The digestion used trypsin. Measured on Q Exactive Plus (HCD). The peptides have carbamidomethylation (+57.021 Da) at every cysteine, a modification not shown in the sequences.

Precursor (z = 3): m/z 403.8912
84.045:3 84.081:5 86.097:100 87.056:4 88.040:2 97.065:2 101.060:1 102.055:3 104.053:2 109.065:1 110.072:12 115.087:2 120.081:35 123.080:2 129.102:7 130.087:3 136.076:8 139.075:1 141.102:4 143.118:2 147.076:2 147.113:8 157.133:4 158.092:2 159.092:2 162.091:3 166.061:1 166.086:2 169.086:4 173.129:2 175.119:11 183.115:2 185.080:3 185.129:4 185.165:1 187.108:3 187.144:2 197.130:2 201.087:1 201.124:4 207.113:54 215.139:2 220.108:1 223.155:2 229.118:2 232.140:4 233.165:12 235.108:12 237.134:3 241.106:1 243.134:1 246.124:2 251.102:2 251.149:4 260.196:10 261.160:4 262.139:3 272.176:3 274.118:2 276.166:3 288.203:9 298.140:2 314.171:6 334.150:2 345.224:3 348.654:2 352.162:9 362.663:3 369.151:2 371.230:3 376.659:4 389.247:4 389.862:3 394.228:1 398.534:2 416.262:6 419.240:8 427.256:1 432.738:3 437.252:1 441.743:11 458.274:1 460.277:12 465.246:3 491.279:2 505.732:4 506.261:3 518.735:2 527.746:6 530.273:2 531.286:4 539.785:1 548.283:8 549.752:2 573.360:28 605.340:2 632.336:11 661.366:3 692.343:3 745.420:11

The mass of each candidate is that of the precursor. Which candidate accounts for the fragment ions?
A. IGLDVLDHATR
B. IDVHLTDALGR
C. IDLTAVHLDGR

Best fit: B

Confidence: high, 99%
Explained peaks:
mz,ion
175.119,y1
232.140,y2
345.224,y3
416.262,y4
531.286,y5
632.336,y6
745.420,y7
441.743,y8²⁺
491.279,y9²⁺
229.118,b2
465.246,b4
158.092,y1-NH3
432.738,y8-H2O²⁺
539.785,y10-H2O²⁺
661.366,b6-H2O
201.124,a2
437.252,a4
352.162,int. DVH
86.097,imm(L/I)
88.040,imm(D)
110.072,imm(H)